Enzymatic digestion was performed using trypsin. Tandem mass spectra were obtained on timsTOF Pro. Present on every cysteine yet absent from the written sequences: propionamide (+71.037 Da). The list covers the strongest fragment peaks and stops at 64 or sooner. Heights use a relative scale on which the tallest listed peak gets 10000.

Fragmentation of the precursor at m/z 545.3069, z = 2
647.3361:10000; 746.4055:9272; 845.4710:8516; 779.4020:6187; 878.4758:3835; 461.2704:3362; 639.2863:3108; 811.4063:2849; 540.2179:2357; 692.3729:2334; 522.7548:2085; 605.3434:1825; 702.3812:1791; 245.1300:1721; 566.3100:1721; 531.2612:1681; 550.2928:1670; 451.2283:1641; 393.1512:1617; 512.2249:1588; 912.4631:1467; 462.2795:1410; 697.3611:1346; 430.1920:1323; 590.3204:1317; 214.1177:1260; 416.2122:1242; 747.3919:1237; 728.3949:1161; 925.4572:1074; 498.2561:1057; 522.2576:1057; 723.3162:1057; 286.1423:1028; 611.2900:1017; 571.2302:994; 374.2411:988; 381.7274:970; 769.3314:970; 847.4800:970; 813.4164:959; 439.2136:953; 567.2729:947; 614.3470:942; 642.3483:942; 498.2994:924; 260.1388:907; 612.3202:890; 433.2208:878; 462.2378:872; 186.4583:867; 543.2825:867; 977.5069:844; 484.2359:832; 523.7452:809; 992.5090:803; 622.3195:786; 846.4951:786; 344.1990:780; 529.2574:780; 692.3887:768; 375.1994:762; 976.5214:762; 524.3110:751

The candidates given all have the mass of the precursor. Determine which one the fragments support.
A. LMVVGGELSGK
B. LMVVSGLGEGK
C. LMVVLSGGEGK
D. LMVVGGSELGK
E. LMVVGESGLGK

Answer: E
The b and y ions that match come to 7 for A, 6 for B, 6 for C, 7 for D and 9 for E.

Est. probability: 0.99
Identified fragments:
- b(2), 245.1300
- int VGE, 286.1423
- b(3), 344.1990
- y(4), 374.2411
- y(5), 461.2704
- y(6), 590.3204
- y(7), 647.3361
- y(8)-H2O, 728.3949
- y(8), 746.4055
- y(9), 845.4710
- y(10), 976.5214